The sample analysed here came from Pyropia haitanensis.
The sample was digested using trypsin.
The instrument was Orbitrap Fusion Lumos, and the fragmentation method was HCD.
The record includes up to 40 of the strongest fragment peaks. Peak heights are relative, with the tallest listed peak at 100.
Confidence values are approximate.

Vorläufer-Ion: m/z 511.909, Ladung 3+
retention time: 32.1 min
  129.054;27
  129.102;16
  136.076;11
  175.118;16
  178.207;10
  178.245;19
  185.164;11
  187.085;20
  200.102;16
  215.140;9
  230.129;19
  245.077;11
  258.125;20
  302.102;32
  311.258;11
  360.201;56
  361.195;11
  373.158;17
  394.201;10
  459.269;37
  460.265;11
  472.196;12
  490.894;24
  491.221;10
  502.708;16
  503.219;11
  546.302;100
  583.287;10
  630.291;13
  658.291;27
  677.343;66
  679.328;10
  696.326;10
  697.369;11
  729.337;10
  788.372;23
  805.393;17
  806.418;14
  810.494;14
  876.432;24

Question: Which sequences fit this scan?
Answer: AWDEGVAQMSVGQR - 0.99

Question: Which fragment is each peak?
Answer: 175.118 y1; 360.201 y3; 459.269 y4; 546.302 y5; 677.343 y6; 805.393 y7; 876.432 y8; 258.125 b2; 658.291 b6; 788.372 y7-17; 394.201 y7-18^2; 630.291 y12-17^2; 230.129 a2; 200.102 internal AQ; 245.077 internal DE; 302.102 internal DEG

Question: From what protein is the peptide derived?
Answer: Uncharacterized protein (I4F81_009915, A0ACC3CC75, Pyropia yezoensis), residues 58 to 71.